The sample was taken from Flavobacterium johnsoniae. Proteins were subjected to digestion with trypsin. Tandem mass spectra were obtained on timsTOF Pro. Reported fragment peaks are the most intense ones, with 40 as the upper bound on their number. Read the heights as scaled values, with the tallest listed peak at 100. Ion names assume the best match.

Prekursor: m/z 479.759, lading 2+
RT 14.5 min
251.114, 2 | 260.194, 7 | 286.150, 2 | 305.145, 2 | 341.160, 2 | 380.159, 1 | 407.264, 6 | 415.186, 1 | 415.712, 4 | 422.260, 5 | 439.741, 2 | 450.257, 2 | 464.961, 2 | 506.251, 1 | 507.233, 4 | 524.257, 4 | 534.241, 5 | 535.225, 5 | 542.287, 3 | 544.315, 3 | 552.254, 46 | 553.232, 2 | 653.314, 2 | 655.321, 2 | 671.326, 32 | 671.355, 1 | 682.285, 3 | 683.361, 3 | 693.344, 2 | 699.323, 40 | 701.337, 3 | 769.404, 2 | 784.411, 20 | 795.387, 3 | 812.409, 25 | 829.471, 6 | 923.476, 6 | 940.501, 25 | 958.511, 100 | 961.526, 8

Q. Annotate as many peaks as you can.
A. y_2 = 260.194, b_2 = 286.150, b_5-18^2+ = 341.160, y_3 = 407.264, b_3 = 415.186, a_4 = 524.257, b_4-18 = 534.241, b_4-17 = 535.225, y_4 = 544.315, b_4 = 552.254, a_5 = 671.326, b_5-17 = 682.285, b_5 = 699.323, a_6 = 784.411, b_6-17 = 795.387, b_6 = 812.409, y_6 = 829.471, prec = 958.511

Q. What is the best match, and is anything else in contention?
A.
1) EREHFLK	near certain

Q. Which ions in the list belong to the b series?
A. b2, b3, b4, b5 and b6.

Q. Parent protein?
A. Ferritin (SAMN05444388_109126, A0A1M5S586), residues 59 to 65.

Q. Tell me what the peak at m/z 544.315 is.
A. You are looking at y_4 at m/z 544.315, which corresponds to the last 4 residues (HFLK), charge 1+.